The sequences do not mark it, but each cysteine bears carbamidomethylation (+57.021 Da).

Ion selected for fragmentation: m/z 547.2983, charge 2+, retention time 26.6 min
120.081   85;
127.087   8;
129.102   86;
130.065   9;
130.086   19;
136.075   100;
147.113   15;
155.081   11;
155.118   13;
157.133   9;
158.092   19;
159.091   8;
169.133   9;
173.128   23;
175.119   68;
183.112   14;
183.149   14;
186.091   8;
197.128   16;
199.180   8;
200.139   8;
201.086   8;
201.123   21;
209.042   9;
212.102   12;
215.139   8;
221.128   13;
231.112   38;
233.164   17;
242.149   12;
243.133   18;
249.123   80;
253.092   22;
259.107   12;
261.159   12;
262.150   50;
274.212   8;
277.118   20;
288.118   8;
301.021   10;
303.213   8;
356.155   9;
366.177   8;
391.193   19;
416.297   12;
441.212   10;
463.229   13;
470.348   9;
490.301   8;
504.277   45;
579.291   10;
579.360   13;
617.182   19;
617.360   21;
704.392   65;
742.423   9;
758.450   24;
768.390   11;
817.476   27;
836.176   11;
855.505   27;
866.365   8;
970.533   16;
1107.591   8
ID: EFLSILESR 99%
Mods: none
Monoisotopic mass: 1092.5815 Da
Bond coverage: 7 of 8
From protein: Aspartate-semialdehyde dehydrogenase (asd, Q1Q2L9)
Location: 28-36
Species: Kuenenia stuttgartiensis
Order not fixed by the main ion series: E1-F2
Marked peaks:
120.081  imm. F
158.092  y1-NH3
175.119  y1
249.123  a2
259.107  b2-H2O
262.150  y2
277.118  b2
391.193  y3
504.277  y4
617.360  y5
704.392  y6
817.476  y7

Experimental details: Species in the dataset: Candidatus Kuenenia stuttgartensis and Candidatus Brocadia sapporoensis. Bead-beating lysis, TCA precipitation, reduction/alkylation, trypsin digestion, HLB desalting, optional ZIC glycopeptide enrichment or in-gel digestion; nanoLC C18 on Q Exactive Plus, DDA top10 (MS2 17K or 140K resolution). Experimental condition: material: enrichment culture biomass. The protein sample was treated with trypsin for digestion. Frag. method: HCD.